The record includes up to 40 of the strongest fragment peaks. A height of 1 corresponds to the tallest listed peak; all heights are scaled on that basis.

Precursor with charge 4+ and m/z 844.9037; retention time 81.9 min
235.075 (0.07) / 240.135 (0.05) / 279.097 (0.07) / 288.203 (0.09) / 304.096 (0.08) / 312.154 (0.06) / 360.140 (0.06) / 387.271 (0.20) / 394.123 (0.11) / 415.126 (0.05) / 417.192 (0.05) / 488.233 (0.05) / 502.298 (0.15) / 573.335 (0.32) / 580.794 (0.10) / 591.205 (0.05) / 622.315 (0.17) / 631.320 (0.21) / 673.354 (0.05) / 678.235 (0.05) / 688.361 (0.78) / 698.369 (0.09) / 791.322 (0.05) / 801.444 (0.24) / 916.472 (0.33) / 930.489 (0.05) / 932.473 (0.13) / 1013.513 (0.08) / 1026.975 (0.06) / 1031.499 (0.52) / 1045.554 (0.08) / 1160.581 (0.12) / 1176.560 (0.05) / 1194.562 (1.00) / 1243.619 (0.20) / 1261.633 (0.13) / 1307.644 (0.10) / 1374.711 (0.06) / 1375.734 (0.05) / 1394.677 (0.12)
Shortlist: {"TEEKPIFSLDTISSAESM(ox)SIYDDIDADVLR": "99%"}
Mass error: -1.7 ppm | Matched intensity: 90% | Backbone bonds with an ion: 19 of 29 | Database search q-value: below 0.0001 | Source protein: ATP synthase F(1) complex subunit gamma, mitochondrial (ATP5F1C, P05631) | Position in protein: 198-227 | Species: Bos taurus
Assignments:
* 1194.562 = y10
* 688.361 = y6
* 1031.499 = y9
* 916.472 = y8
* 573.335 = y5
* 801.444 = y7
* 631.320 = b11²⁺
* 1243.619 = b11-H2O
* 387.271 = y3
* 622.315 = b11-H2O²⁺
* 502.298 = y4
* 932.473 = b8
* 1261.633 = b11
* 1394.677 = y12
* 1160.581 = b10
* 394.123 = internal-YDD
* 1307.644 = y11
* 580.794 = b10²⁺
* 288.203 = y2
* 698.369 = b6
* 1045.554 = b9
* 235.075 = internal-SM(ox)
* 279.097 = internal-YD
* 1374.711 = b12
* 360.140 = b3
* 1026.975 = b19-NH3²⁺
* 1176.560 = y10-H2O
* 673.354 = internal-PIFSLD
* 488.233 = b4

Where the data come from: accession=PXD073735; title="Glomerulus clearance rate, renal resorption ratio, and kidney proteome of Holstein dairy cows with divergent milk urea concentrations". Species of origin: Bos taurus. The sample: strain: German Holstein; material: kidney cortex and medulla; medium: total mixed ration, 15% crude protein. Protease used: trypsin. Acquisition was done on Q Exactive HF.